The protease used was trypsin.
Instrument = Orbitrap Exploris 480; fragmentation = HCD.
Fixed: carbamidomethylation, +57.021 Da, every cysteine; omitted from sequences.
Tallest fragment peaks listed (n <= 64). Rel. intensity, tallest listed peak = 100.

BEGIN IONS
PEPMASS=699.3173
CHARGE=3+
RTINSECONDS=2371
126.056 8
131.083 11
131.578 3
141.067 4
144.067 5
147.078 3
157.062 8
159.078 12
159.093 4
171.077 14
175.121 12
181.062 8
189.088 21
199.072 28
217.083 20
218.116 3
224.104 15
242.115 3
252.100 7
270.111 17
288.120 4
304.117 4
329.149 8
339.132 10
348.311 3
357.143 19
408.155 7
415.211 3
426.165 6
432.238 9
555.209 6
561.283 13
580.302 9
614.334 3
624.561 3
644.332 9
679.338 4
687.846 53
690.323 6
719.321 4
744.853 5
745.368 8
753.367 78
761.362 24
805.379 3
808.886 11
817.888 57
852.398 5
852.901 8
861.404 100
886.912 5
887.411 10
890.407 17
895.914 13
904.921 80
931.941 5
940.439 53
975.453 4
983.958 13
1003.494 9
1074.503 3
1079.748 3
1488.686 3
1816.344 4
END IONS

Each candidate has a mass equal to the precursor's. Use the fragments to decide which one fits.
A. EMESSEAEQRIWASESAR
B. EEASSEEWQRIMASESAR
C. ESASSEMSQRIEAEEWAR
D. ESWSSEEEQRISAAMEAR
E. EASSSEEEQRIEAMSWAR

Option C, ESASSEMSQRIEAEEWAR. Looking at matched b and y ions, we get 2 for A, 2 for B, 18 for C, 4 for D and 8 for E.

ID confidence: secure, 99%
Fragment assignments:
861.40  y(14) 2+
904.92  y(15) 2+
753.37  y(12) 2+
817.89  y(13) 2+
687.85  y(11) 2+
940.44  y(16) 2+
199.07  b(2)-H2O
761.36  y(6)
189.09  a(2)
217.08  b(2)
357.14  b(4)-H2O
890.41  y(7)
270.11  b(3)-H2O
561.28  y(4)
895.91  y(15)-H2O 2+
983.96  y(17) 2+
175.12  y(1)
159.08  internal SA
808.89  y(13)-H2O 2+
131.08  internal SA-CO
644.33  y(10) 2+
580.30  y(9) 2+
432.24  y(3)
1003.49  y(8)
852.90  y(14)-H2O 2+ 13C
690.32  y(5)
744.85  y(12)-NH3 2+
852.40  y(14)-H2O 2+
304.12  internal SSE
679.34  y(11)-NH3 2+
159.09  W immonium
141.07  internal SA-H2O
288.12  b(3)
415.21  y(3)-NH3